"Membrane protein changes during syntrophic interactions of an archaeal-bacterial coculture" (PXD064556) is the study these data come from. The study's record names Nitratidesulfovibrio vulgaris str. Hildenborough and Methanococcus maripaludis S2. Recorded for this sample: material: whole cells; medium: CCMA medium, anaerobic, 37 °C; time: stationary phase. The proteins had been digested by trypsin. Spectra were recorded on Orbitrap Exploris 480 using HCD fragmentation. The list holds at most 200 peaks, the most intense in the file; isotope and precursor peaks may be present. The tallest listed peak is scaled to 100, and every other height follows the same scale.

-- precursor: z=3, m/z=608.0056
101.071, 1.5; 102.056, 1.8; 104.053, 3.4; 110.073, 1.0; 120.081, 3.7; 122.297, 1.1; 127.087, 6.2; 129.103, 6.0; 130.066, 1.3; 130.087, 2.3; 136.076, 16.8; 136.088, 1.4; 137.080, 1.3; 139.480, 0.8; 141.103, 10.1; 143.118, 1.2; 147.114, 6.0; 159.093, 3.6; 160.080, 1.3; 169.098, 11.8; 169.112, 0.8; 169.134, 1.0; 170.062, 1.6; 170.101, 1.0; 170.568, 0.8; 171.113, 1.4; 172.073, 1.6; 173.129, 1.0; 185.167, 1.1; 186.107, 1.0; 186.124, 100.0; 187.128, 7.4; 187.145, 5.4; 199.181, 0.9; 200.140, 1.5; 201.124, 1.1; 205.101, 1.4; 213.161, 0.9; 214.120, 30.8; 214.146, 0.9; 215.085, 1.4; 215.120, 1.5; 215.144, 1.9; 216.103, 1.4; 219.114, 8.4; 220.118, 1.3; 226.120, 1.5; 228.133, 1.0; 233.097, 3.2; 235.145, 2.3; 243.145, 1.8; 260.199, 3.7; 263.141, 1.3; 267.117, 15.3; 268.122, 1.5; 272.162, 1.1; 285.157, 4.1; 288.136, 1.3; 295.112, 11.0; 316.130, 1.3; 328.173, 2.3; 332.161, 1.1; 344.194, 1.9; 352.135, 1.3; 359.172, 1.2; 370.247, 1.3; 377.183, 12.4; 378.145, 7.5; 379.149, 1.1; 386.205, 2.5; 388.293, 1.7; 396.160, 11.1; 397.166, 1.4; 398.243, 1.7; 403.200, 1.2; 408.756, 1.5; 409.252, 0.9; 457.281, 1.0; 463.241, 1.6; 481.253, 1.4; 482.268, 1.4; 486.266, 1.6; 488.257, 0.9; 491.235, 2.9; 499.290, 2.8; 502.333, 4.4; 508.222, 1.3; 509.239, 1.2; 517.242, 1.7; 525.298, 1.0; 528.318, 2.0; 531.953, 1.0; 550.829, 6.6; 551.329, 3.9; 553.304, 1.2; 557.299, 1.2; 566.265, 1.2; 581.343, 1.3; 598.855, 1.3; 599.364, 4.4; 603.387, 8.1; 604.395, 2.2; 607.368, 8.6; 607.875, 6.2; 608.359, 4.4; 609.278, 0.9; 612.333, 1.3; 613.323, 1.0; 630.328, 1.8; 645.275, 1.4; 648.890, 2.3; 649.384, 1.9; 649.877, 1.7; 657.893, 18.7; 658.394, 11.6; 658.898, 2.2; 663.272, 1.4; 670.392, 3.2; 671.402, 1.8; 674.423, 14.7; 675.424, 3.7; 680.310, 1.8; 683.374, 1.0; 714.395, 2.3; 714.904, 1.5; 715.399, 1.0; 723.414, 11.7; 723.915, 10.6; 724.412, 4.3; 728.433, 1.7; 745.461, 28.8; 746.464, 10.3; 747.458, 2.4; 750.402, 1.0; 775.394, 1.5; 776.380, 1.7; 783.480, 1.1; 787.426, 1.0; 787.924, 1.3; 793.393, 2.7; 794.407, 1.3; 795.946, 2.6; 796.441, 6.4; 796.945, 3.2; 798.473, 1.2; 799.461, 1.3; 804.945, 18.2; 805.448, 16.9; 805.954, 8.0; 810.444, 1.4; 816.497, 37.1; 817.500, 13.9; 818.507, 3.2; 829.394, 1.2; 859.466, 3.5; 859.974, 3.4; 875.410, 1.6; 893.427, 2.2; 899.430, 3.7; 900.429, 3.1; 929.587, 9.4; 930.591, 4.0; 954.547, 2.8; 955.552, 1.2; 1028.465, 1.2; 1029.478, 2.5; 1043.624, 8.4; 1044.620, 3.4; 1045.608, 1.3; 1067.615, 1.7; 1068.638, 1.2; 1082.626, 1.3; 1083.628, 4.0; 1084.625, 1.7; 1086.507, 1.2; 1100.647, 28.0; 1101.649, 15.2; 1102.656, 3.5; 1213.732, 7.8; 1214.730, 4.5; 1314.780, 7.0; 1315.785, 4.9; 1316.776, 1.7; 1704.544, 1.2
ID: NVYMTLGNLAAATNKIK (prob. 0.99)
PTMs: none; Formula: C80H136N22O24S; Error: +7.2 ppm; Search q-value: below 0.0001; Species: Methanococcus maripaludis; Observed mass: 1820.995 Da; Residues the ladder does not order: N1-V2
Matched peaks:
104.053: imm. M
129.103: y1-H2O
130.087: y1-NH3
136.076: imm. Y
137.080: imm. Y 13C
143.118: LG-CO internal
147.114: y1
171.113: LG internal
172.073: GN internal
186.124: a2
187.128: a2 13C
205.101: MT-CO internal
214.120: b2
215.085: MT-H2O internal
215.120: b2 13C
233.097: MT internal
235.145: VY-CO internal
243.145: NK internal
260.199: y2
263.141: VY internal
267.117: YM-CO internal
268.122: YM-CO internal 13C
272.162: TLG internal
285.157: LGN internal
295.112: YM internal
344.194: TNK internal
359.172: b3-H2O
377.183: b3
386.205: TLGN internal
388.293: y3
396.160: YMT internal
397.166: YMT internal 13C
398.243: LGNL internal
403.200: MTLG internal
408.756: y8^2+
457.281: TNKI internal
502.333: y4
508.222: b4
550.829: y11^2+
551.329: y11^2+ 13C
598.855: y12-NH3^2+
603.387: y5
604.395: y5 13C
648.890: y13-H2O^2+
657.893: y13^2+
658.394: y13^2+ 13C
658.898: y13^2+ 13C2
674.423: y6
675.424: y6 13C
723.414: y14^2+
723.915: y14^2+ 13C
724.412: y14^2+ 13C2
728.433: y7-NH3
745.461: y7
746.464: y7 13C
795.946: y15-H2O^2+
804.945: y15^2+
805.448: y15^2+ 13C
805.954: y15^2+ 13C2
816.497: y8
817.500: y8 13C
818.507: y8 13C2
875.410: b8-H2O
893.427: b8
929.587: y9
930.591: y9 13C
1043.624: y10
1044.620: y10 13C
1083.628: y11-NH3
1084.625: y11-NH3 13C
1100.647: y11
1101.649: y11 13C
1102.656: y11 13C2
1213.732: y12
1214.730: y12 13C
1314.780: y13
1315.785: y13 13C